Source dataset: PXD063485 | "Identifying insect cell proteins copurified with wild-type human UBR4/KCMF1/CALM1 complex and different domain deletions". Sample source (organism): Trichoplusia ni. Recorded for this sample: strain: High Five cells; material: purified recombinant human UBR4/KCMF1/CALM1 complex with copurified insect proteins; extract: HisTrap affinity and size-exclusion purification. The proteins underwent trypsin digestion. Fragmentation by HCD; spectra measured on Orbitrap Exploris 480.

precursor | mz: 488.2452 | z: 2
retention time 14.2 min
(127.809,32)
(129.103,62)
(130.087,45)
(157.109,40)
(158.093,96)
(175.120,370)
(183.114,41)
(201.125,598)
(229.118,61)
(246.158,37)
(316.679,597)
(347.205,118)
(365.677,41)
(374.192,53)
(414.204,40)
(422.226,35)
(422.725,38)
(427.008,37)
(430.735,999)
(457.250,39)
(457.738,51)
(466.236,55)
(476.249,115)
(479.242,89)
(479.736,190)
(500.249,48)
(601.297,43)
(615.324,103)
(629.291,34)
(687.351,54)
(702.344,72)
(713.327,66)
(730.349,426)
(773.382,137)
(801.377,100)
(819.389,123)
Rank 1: DLDRETAR [secure]
Modified residues: none; Mass error: -2.3 ppm; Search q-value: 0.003; Measured neutral mass: 974.476 Da; Order not fixed by the main ion series: none
Labelled peaks:
(127.809,32) "n/a"
(129.103,62) "n/a"
(130.087,45) "n/a"
(157.109,40) "y_1-H2O"
(158.093,96) "y_1-NH3"
(175.120,370) "y_1"
(183.114,41) "n/a"
(201.125,598) "a_2"
(229.118,61) "b_2"
(246.158,37) "y_2"
(316.679,597) "y_5++"
(347.205,118) "y_3"
(365.677,41) "b_6++"
(374.192,53) "y_6++"
(414.204,40) "n/a"
(422.226,35) "y_7-NH3++"
(422.725,38) "n/a"
(427.008,37) "n/a"
(430.735,999) "y_7++"
(457.250,39) "n/a"
(457.738,51) "n/a"
(466.236,55) "n/a"
(476.249,115) "y_4"
(479.242,89) "parent-H2O++"
(479.736,190) "parent-NH3++"
(500.249,48) "b_4"
(601.297,43) "a_5"
(615.324,103) "y_5-NH3"
(629.291,34) "b_5"
(687.351,54) "n/a"
(702.344,72) "n/a"
(713.327,66) "n/a"
(730.349,426) "n/a"
(773.382,137) "a_7"
(801.377,100) "b_7"
(819.389,123) "n/a"